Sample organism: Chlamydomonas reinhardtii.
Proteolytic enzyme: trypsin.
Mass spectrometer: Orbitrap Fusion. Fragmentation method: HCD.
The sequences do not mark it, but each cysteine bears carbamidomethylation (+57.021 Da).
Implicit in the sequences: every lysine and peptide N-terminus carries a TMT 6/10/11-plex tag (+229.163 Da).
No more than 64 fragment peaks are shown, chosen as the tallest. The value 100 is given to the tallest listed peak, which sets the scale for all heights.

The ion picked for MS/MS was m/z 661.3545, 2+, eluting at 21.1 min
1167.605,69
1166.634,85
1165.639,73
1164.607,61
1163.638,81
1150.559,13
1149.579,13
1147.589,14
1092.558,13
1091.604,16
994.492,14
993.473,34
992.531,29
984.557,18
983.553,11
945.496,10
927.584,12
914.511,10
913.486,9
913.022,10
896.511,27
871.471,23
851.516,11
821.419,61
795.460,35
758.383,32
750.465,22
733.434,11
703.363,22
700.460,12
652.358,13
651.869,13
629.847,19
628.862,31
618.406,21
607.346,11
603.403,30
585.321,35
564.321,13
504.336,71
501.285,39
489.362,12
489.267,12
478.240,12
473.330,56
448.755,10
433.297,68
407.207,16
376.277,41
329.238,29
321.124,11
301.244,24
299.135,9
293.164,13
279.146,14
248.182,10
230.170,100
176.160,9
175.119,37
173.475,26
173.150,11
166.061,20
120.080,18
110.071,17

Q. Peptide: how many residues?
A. A total of 10 residues.

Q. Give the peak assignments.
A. 175.119 y1 +R, 564.321 y4 +LLM[Dioxidation], 821.419 y7 +AGE, 993.473 y9 +GD, 329.238 b1 +V, 501.285 b3 +GD, 758.383 b6 +AGE, 871.471 b7 +L, 984.557 b8 +L, 1147.589 b9 +M[Dioxidation], 321.124 y2-NH3, 301.244 a1, 230.170 tag ion

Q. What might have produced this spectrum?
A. VGDAGELLM[Dioxidation]R
How sure: 90%

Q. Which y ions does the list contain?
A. y1, y4, y7 and y9.

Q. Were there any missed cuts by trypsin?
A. None were missed.

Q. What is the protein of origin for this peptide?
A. RabGAP/TBC protein (CHLREDRAFT_195581, A0ABF7PHG5), residues 275 to 284; number of other genes with the same peptide: 1.